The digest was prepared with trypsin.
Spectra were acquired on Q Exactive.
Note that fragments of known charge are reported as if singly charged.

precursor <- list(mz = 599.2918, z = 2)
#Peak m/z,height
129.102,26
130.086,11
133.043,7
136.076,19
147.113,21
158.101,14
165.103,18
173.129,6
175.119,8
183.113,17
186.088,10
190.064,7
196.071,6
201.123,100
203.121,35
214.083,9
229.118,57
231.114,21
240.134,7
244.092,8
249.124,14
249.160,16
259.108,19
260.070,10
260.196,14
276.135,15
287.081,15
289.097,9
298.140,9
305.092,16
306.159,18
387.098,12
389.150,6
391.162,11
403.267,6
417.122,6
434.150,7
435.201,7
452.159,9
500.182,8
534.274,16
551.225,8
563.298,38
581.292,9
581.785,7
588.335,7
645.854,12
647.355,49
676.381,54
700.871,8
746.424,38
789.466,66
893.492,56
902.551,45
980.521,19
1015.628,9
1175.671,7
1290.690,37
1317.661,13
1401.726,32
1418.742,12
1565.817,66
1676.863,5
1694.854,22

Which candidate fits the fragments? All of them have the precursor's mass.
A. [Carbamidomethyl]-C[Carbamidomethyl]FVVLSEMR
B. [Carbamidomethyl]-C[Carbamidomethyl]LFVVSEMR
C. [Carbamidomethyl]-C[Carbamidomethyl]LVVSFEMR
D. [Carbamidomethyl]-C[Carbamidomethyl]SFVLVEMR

Answer: D
Per candidate, the matched b and y ions number 4 for A, 4 for B, 4 for C and 11 for D.

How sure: 90%
Ions assigned:
* 175.12 = y(1)
* 306.16 = y(2)
* 435.20 = y(3)
* 534.27 = y(4)
* 647.36 = y(5)
* 746.42 = y(6)
* 893.49 = y(7)
* 980.52 = y(8)
* 305.09 = b(2)
* 452.16 = b(3)
* 551.23 = b(4)
* 287.08 = b(2)-H2O
* 434.15 = b(3)-H2O
* 190.06 = a(1)
* 133.04 = Imm-C(cam)